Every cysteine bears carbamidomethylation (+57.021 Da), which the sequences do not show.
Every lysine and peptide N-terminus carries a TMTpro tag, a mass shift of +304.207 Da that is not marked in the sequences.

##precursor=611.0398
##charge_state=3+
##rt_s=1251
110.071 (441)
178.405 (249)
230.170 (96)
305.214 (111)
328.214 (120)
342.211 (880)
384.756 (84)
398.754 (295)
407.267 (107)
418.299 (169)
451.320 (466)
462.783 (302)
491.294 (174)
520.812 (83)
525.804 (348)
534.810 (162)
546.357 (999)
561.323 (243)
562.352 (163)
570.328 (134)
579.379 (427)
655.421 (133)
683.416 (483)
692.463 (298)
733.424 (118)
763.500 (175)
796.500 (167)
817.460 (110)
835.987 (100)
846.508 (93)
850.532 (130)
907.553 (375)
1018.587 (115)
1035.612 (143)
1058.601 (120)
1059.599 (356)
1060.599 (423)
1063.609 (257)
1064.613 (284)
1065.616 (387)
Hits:
  LQHLQGSALQK (firm, 99%)
Mods: only the fixed ones | Formula: C69[13C]14H141N19[15N]4O22 | Mass error: +0.2 ppm | Source protein: Coiled-coil domain-containing protein 22 (CCDC22, O60826) | Species: Homo sapiens | Observed mass: 1830.098 Da | Order not fixed by the main ion series: none
Marked peaks:
m/z 110.071: imm H
m/z 305.214: tag ion
m/z 342.211: b3^2
m/z 398.754: b4^2
m/z 418.299: b1
m/z 451.320: y1
m/z 462.783: b5^2
m/z 491.294: b6^2
m/z 525.804: b7-18^2
m/z 534.810: b7^2
m/z 546.357: b2
m/z 561.323: b8-18^2
m/z 562.352: y2-17
m/z 570.328: b8^2
m/z 579.379: y2
m/z 655.421: a3
m/z 683.416: b3
m/z 692.463: y3
m/z 763.500: y4
m/z 796.500: b4
m/z 850.532: y5
m/z 907.553: y6
m/z 1018.587: y7-17
m/z 1035.612: y7

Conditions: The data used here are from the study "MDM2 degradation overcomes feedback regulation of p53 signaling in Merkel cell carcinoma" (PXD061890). In terms of species, the sample is from Homo sapiens. For digestion, trypsin was used. MS instrument: Orbitrap Fusion Lumos | fragmentation: HCD.